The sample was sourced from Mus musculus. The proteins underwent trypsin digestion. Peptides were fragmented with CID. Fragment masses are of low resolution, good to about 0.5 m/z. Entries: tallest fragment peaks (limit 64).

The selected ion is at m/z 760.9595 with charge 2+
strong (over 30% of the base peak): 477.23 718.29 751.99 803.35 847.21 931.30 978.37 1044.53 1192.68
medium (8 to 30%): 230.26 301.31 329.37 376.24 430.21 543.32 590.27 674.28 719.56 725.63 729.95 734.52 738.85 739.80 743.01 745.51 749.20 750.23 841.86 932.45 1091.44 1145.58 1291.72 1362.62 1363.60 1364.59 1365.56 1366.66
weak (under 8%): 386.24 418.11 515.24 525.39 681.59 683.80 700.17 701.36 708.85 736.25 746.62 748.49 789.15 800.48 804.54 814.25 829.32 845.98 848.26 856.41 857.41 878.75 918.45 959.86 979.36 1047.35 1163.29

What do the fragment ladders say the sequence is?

A neutral mass of 1519.904 Da follows from the precursor at m/z 760.9595 with charge 2+.

For the y series, read from the C-terminus and start from water plus a proton (19.018):
y1 376.24: +357.22 = K(+229.16)
y2 477.23: +100.99 = T
y3 590.27: +113.04 = L/I
y4 718.29: +128.02 = Q
y5 847.21: +128.92 = E
y6 978.37: +131.16 = M
y7 1091.44: +113.07 = L/I
y8 1192.68: +101.24 = T
Intact peptide (MH+) less the final y ion: 328.23 = V with the terminal +229.16

Series: b; read from: N-terminus; start: a proton (1.007):
b1 329.37: +328.36 = V with the terminal +229.16
b2 430.21: +100.84 = T
b3 543.32: +113.11 = L/I
b4 674.28: +130.96 = M
b5 803.35: +129.07 = E
b6 931.30: +127.95 = Q
b7 1044.53: +113.23 = L/I
b8 1145.58: +101.05 = T
Gap from the last b ion to MH+ - H2O: 357.32 = K(+229.16)

Calculated mass 1519.905 Da; matched peptide [TMT6plex]-VTLMEQLTK[TMT6plex]. Caveat: nothing in these steps tells L from I.

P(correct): 0.99
Fragment assignments: 301.31: a(1) | 329.37: b(1) | 376.24: y(1) | 430.21: b(2) | 477.23: y(2) | 515.24: a(3) | 525.39: b(3)-H2O | 543.32: b(3) | 590.27: y(3) | 674.28: b(4) | 701.36: y(4)-NH3 | 718.29: y(4) | 751.99: precursor-H2O++ | 803.35: b(5) | 804.54: b(5) 13C | 829.32: y(5)-H2O | 847.21: y(5) | 848.26: y(5) 13C | 931.30: b(6) | 932.45: b(6) 13C | 978.37: y(6) | 979.36: y(6) 13C | 1044.53: b(7) | 1091.44: y(7) | 1145.58: b(8) | 1192.68: y(8)